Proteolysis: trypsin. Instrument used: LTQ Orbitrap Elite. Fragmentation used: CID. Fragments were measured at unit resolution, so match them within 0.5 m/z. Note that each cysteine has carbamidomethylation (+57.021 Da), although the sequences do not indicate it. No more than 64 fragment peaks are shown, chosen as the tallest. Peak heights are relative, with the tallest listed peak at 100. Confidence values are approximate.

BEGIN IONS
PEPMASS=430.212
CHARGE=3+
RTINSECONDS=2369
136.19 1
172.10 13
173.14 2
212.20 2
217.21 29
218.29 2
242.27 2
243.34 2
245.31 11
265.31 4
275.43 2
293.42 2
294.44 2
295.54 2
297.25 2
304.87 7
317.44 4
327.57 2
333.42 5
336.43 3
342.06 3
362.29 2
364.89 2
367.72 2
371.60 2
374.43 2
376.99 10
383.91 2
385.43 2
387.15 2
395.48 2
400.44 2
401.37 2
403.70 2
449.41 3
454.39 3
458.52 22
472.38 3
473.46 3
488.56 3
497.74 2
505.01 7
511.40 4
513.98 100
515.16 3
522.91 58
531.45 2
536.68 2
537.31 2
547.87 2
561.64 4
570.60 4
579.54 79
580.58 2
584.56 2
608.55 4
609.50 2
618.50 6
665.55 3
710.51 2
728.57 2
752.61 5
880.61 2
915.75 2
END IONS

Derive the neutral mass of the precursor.
Applying (m/z − 1.00728) × 3 yields 1287.614 Da.

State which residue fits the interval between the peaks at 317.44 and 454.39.
The difference is 136.95, which corresponds to histidine (H), residue mass 137.06.

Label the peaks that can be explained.
| m/z | ion |
|---|---|
| 317.44 | y3 +GIK |
| 454.39 | y4 +H |
| 511.40 | y5 +G |
| 608.55 | y6 +P |
| 304.87 | y6++ |
| 665.55 | y7 +G |
| 333.42 | y7++ |
| 752.61 | y8 +S |
| 376.99 | y8++ |
| 915.75 | y9 +Y |
| 458.52 | y9++ |
| 522.91 | y10++ +E |
| 579.54 | y11++ +L |
| 245.31 | b2 +ML |
| 449.41 | y9-H2O++ |
| 513.98 | y10-H2O++ |
| 217.21 | a2 |
| 609.50 | y6 13C |

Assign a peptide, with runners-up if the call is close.
MLEYSGPGHGIK
Estimated probability: 90%
Next best: none found

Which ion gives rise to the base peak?
m/z 513.98 is assigned as y10-H2O++, that is, the last 10 residues (EYSGPGHGIK), charge 2+ after loss of water.

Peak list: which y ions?
y3, y4, y5, y6, y7, y8, y9, y10 and y11.

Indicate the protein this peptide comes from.
Period circadian protein (per, P07663), residues 811 to 822; the same sequence is also encoded elsewhere (other genes: 1).

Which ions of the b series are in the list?
b2.